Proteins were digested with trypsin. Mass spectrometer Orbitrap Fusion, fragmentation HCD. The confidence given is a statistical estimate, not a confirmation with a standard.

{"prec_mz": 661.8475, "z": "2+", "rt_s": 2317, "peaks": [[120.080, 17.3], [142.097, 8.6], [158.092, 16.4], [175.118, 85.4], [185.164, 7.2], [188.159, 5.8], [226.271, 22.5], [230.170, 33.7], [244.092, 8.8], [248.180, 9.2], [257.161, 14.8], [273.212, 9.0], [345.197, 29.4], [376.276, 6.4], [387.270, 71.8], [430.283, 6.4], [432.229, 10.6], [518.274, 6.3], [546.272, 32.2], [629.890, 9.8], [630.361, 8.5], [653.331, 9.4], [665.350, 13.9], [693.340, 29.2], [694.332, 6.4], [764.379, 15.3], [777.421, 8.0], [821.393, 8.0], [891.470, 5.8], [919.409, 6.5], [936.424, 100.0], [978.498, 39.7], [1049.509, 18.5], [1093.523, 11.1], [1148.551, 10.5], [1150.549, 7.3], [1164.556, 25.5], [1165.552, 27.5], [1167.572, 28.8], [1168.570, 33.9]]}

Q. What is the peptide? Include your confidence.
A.
  [+229.1629]-DSNFAGDLVR 99%

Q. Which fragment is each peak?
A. 120.08 is imm. F, 158.09 is y1-NH3, 175.12 is y1, 230.17 is whole tag, 244.09 is AGD internal, 257.16 is y2-NH3, 345.20 is b1, 387.27 is y3, 432.23 is b2, 518.27 is a3, 546.27 is b3, 630.36 is y6, 653.33 is precursor-NH3^2+, 665.35 is a4, 693.34 is b4, 764.38 is b5, 777.42 is y7, 821.39 is b6, 891.47 is y8, 919.41 is b7-NH3, 936.42 is b7, 978.50 is y9, 1049.51 is b8

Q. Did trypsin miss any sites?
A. None were missed.